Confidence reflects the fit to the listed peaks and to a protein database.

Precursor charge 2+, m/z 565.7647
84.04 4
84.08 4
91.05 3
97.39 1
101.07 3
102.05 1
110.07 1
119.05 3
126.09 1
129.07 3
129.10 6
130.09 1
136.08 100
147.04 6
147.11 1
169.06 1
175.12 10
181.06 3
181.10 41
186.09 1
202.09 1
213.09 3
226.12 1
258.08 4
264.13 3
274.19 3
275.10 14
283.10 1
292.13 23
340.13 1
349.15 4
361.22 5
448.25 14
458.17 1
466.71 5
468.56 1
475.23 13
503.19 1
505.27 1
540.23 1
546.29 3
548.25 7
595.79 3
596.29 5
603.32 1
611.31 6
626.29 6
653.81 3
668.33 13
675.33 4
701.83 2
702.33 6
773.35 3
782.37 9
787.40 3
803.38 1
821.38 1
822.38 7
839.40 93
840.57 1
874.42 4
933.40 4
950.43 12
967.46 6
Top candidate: YQGNGYSSVR (confidence 99%)
Share of listed intensity explained: 69%
Bond coverage: 9 of 9
Taxon: Nezara viridula
Measured neutral mass: 1129.515 Da
Residues whose order the peaks leave open: none
What each peak is:
136.08 immonium Y
839.40 y(8)
292.13 b(2)
275.10 b(2)-17
448.25 y(4)
475.23 y(9)-18^2+
668.33 y(6)
950.43 y(9)-17
175.12 y(1)
782.37 y(7)
822.38 y(8)-17
611.31 y(5)
967.46 y(9)
361.22 y(3)
84.04 immonium Q-17
349.15 b(3)
264.13 a(2)
101.07 immonium Q
274.19 y(2)
821.38 y(8)-18
186.09 int(QG)
503.19 b(5)-17

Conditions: Taxon: Nezara viridula. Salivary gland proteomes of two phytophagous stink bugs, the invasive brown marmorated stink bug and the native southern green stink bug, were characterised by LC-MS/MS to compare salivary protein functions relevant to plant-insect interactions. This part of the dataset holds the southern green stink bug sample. The sample: material: salivary glands; sex and stage: mature female; extract: soluble protein extract, trypsin digest. Digestion was done with trypsin. The peptides were measured on Q Exactive Plus.